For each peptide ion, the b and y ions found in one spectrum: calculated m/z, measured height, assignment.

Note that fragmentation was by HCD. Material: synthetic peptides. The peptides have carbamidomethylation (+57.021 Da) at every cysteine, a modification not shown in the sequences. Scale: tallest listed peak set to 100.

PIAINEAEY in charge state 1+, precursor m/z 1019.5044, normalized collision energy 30
211.144	29	b2
282.181	100	b3
395.265	18	b4
509.308	8	b5
638.351	18	b6
709.388	10	b7
838.430	7	b8

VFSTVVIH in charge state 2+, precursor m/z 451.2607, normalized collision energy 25
156.077	15	y1
247.144	32	b2
269.161	15	y2
334.176	4	b3
368.229	9	y3
401.727	2	y7++
467.298	6	y4
534.292	2	b5
568.345	11	y5
655.377	100	y6
802.446	26	y7

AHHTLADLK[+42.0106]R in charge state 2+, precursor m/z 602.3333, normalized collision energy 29
175.119	12	y1
209.103	100	b2
345.224	2	y2
346.162	36	b3
430.225	1	b8++
447.210	8	b4
458.309	30	y3
498.285	89	y8++
560.294	3	b5
566.815	16	y9++
573.336	11	y4
644.373	29	y5
746.358	5	b7
757.457	42	y6
858.504	89	y7
995.563	79	y8

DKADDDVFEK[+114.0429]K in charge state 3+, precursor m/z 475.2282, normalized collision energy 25
147.113	3	y1
244.129	3	b2
315.166	3	b3
330.627	7	b6++
333.184	27	y4++
380.161	2	b7++
382.719	3	y5++
389.251	18	y2
430.193	5	b4
518.293	33	y3
545.220	9	b5
590.778	3	y9++
660.247	100	b6
665.362	83	y4
759.316	43	b7
764.430	2	y5
906.384	3	b8
1035.427	1	b9

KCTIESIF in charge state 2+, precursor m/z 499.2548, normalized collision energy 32
166.086	100	y1
279.170	5	y2
289.133	4	b2
390.181	5	b3
503.265	12	b4
632.307	17	b5
719.339	53	b6
832.423	19	b7

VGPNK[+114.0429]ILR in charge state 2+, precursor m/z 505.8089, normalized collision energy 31
157.097	6	b2
175.119	17	y1
288.203	10	y2
379.238	1	y5++
401.287	13	y3
418.753	2	b7++
427.764	100	y6++
456.275	58	y7++
610.331	2	b5
643.425	13	y4
723.415	2	b6
757.468	18	y5
836.499	1	b7
854.521	17	y6
911.542	23	y7

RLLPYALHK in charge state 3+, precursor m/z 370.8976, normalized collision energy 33
147.113	4	y1
270.192	32	b2
284.172	25	y2
364.708	2	y6++
383.277	100	b3
397.256	7	y3
468.293	15	y4
480.329	2	b4
631.356	9	y5
643.393	6	b5
714.430	2	b6
728.409	3	y6

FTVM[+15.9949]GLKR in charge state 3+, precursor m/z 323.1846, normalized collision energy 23
175.119	3	y1
249.123	6	b2
303.214	2	y2
310.681	20	y5++
360.215	58	y6++
410.739	100	y7++
473.319	17	y4
620.355	25	y5

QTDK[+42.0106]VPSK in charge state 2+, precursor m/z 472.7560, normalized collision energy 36
147.113	24	y1
230.114	2	b2
234.145	30	y2
331.198	100	y3
345.140	9	b3
430.266	14	y4
600.372	5	y5
715.398	8	y6
816.446	2	y7

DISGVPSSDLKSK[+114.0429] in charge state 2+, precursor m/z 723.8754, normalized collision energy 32
229.118	25	b2
261.156	2	y1
316.150	6	b3
348.188	7	y2
373.172	22	b4
472.240	13	b5
476.283	16	y3
488.259	19	y8++
589.367	12	y4
704.394	3	y5
791.426	6	y6
878.458	9	y7
975.511	100	y8
1074.579	2	y9
1131.600	3	y10
1218.632	4	y11

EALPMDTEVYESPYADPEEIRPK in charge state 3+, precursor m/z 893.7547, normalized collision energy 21
201.087	32	b2
314.171	16	b3
434.748	11	y7++
657.838	7	y11++
701.354	4	y12++
765.875	3	y13++
847.407	9	y14++
868.489	9	y7
896.941	7	y15++
961.463	4	y16++
983.516	1	y8
1011.986	7	y17++
1069.500	12	y18++
1135.020	4	y19++
1183.547	100	y20++
1240.089	3	y21++
1314.669	1	y11

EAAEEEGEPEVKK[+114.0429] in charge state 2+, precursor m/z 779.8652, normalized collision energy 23
201.087	10	b2
261.156	18	y1
272.124	7	b3
389.251	26	y2
401.167	9	b4
488.319	8	y3
530.209	12	b5
579.786	3	y9++
617.362	2	y4
644.307	7	y10++
659.252	15	b6
679.825	22	y11++
714.414	100	y5
716.273	8	b7
843.457	8	y6
845.316	41	b8
900.479	40	y7
1029.521	27	y8
1071.411	7	b10
1158.564	21	y9
1170.480	11	b11
1287.606	8	y10
1298.575	6	b12
1358.643	3	y11

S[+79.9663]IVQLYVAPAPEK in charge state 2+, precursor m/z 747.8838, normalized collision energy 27
147.113	3	y1
281.090	16	b2
373.208	37	y3
380.158	27	b3
444.245	4	y4
508.217	13	b4
541.298	59	y5
558.308	10	y10++
607.843	7	y11++
612.335	65	y6
621.301	11	b5
711.404	49	y7
784.364	3	b6
874.467	100	y8
883.432	1	b7
987.551	63	y9
1115.609	60	y10
1214.678	10	y11